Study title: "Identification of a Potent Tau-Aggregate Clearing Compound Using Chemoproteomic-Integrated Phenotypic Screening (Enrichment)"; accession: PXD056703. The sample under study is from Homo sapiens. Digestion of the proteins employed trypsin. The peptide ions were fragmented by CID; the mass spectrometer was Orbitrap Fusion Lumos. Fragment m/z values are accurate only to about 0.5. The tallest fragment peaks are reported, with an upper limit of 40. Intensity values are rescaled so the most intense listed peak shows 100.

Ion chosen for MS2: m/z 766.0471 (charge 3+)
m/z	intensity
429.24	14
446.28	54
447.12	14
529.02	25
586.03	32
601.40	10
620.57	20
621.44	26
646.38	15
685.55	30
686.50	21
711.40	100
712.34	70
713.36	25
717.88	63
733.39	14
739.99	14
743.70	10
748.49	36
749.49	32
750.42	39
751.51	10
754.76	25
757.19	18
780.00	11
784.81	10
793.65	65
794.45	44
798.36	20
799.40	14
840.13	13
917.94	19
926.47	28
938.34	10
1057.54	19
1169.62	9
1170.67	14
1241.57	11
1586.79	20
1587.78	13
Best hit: (+229.16)-GAAPEGDSAALAEESPPAPSSR - 0.90
Modified residues: a TMT 6/10/11-plex tag on the N-terminus; Theoretical neutral mass: 2295.1182 Da; Matched intensity: 34%; Bonds covered: 6 of 21; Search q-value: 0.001; Protein match: Ras-associating and dilute domain-containing protein (RADIL, Q96JH8); Position in protein: 943-964; Protein's organism: Homo sapiens
Peak identities:
| m/z | ion |
|---|---|
| 429.24 | b3 |
| 446.28 | y4 |
| 447.12 | y4 M+1 |
| 529.02 | y10++ or b10++ |
| 620.57 | y12++ or b12++ |
| 685.55 | b13++ |
| 711.40 | y7 |
| 793.65 | b15++ |
| 798.36 | y8 |
| 1169.62 | b11 |